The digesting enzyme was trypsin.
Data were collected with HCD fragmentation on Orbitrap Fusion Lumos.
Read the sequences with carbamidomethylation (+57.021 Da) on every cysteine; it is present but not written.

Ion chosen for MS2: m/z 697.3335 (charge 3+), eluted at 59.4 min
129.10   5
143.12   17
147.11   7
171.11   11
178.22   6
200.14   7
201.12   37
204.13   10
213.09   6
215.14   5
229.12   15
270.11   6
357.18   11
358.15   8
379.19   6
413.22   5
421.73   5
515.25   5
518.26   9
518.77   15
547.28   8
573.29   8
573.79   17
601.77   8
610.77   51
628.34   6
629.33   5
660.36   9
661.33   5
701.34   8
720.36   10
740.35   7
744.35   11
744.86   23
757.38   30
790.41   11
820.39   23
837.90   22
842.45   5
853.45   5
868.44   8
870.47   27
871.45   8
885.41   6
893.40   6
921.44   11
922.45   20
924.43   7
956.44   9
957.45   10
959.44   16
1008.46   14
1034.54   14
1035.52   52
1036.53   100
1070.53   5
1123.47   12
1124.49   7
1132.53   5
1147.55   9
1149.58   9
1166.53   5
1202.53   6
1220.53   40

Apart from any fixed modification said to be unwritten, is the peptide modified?
No.

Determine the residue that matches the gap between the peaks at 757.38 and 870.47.
The step is 113.09; leucine or isoleucine (L/I) has residue mass 113.08 and matches it.

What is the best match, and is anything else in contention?
LEKEEQIPDGMCIDVEGK (0.99)

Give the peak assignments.
129.10 y1-H2O | 147.11 y1 | 204.13 y2 | 215.14 a2 | 270.11 internal PDG | 379.19 b6 2+ | 515.25 internal KEEQ | 547.28 y5 | 601.77 y11-H2O 2+ | 610.77 y11 2+ | 660.36 y6 | 740.35 b6-NH3 | 757.38 b6 | 820.39 y7 | 853.45 b7-NH3 | 870.47 b7 | 924.43 y16 2+ | 1008.46 y9 | 1123.47 y10 | 1202.53 y11-H2O | 1220.53 y11

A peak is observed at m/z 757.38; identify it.
The m/z 757.38 peak is b6, meaning the first 6 residues (LEKEEQ), charge 1+.

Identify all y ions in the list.
y1, y2, y5, y6, y7, y9, y10, y11 and y16.

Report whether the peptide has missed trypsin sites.
The chain stayed uncut after K3, which makes 1.